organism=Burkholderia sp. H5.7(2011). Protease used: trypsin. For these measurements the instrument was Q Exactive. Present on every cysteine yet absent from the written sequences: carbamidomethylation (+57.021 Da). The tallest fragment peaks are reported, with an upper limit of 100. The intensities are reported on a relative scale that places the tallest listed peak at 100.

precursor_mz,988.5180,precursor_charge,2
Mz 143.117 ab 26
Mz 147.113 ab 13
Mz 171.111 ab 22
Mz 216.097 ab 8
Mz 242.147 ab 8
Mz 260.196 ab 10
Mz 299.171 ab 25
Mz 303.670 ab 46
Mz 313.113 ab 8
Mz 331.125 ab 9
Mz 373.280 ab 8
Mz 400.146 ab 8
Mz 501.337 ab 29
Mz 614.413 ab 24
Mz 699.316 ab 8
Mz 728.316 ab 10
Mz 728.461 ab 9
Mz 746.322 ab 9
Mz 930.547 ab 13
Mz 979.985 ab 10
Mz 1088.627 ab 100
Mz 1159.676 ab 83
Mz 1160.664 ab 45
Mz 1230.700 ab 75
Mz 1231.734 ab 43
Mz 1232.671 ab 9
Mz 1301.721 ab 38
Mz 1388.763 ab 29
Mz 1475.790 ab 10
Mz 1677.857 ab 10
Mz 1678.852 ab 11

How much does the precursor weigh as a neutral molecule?
Mass (neutral) 1975.021 Da, computed as (m/z − 1.00728) × 2.

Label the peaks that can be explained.
y1	147.113
y2	260.196
y3	373.280
y5	501.337
y6	614.413
y7	728.461
y9	930.547
y11	1088.627
y12	1159.676
y13	1230.700
y14	1301.721
y15	1388.763
y16	1475.790
y18	1677.857
b2	171.111
b3	299.171
b8	746.322
b8-H2O	728.316
a2	143.117
QS internal	216.097
LQ internal	242.147
QSD-H2O internal	313.113
QSD internal	331.125
y18 isotope	1678.852

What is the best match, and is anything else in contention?
1. GLQSDSSAAATGTTNLGALLK (prob. 99%)

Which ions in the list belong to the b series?
b2, b3 and b8.

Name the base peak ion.
Ion: y11. m/z: 1088.627. Corresponds to the last 11 residues (TGTTNLGALLK), charge 1+.

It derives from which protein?
30S ribosomal protein S1 (C5615_20705, A0A2S8IN63, Burkholderia cepacia), residues 542 to 562.

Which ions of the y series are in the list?
y1, y2, y3, y5, y6, y7, y9, y11, y12, y13, y14, y15, y16 and y18.